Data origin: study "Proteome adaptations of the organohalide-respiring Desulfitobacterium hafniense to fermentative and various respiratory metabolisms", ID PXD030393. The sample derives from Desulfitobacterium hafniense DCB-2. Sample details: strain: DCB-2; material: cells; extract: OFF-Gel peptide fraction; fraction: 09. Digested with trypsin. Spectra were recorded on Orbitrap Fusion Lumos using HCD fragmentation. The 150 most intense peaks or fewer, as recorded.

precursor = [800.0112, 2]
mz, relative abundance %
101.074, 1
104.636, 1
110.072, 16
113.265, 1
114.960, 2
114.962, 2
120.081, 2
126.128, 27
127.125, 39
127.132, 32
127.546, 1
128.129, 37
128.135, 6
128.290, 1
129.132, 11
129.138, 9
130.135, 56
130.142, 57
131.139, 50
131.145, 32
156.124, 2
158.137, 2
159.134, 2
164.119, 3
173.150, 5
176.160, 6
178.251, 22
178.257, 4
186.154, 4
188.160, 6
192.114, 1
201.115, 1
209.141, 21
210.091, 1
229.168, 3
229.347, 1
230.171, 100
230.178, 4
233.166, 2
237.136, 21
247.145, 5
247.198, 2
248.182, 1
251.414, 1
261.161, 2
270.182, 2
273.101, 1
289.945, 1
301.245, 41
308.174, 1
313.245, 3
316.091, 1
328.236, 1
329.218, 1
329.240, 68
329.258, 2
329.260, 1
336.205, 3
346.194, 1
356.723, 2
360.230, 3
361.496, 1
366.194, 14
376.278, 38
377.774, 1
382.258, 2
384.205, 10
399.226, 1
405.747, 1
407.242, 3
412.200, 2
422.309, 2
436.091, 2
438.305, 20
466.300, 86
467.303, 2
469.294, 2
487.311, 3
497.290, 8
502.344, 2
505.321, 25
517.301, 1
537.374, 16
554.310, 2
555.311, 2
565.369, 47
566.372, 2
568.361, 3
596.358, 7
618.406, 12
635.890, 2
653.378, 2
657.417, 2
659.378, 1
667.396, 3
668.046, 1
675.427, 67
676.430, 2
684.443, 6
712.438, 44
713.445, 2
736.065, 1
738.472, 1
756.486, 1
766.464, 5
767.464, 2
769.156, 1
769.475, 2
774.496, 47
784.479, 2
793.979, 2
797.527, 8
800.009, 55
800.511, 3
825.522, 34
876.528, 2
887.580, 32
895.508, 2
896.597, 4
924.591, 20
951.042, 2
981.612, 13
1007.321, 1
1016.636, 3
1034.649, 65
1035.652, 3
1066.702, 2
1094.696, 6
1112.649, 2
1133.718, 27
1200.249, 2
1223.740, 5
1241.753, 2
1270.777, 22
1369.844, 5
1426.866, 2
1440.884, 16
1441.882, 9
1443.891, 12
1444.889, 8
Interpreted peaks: [(110.072, "imm H"), (120.081, "imm F"), (126.128, "reporter"), (127.125, "reporter"), (127.132, "reporter"), (128.129, "reporter"), (128.135, "reporter"), (129.132, "reporter"), (129.138, "reporter"), (130.135, "reporter"), (130.142, "reporter"), (131.139, "reporter"), (131.145, "reporter"), (209.141, "HV-CO internal"), (230.171, "intact tag"), (233.166, "FL-CO internal"), (237.136, "HV internal"), (247.145, "VF internal"), (261.161, "FL internal"), (270.182, "LVG internal"), (301.245, "a1+"), (329.240, "b1+"), (360.230, "VFL internal"), (376.278, "y1+"), (384.205, "HVF internal"), (399.226, "VGLE internal"), (438.305, "a2+"), (466.300, "b2+"), (467.303, "b2+ M+1"), (487.311, "y2-H2O+"), (497.290, "HVFL internal"), (505.321, "y2+"), (537.374, "a3+"), (565.369, "b3+"), (566.372, "b3+ M+1"), (618.406, "y3+"), (635.890, "y9++"), (657.417, "y4-H2O+"), (675.427, "y4+"), (676.430, "y4+ M+1"), (684.443, "a4+"), (712.438, "b4+"), (713.445, "b4+ M+1"), (756.486, "y5-H2O+"), (774.496, "y5+"), (797.527, "a5+"), (800.009, "prec++"), (800.511, "prec++ M+1"), (825.522, "b5+"), (887.580, "y6+"), (896.597, "a6+"), (924.591, "b6+"), (981.612, "b7+"), (1016.636, "y7-H2O+"), (1034.649, "y7+"), (1035.652, "y7+ M+1"), (1066.702, "a8+"), (1094.696, "b8+"), (1133.718, "y8+"), (1223.740, "b9+"), (1270.777, "y9+")]
What it could be:
1. (tmt)-VHVFLVGLEK(tmt) | 0.99
Molecular formula: C71[13C]8H129N15[15N]2O17
Monoisotopic mass: 1597.9961 Da
Mass error: +7.3 ppm
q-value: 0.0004
Stretches of unproven order: none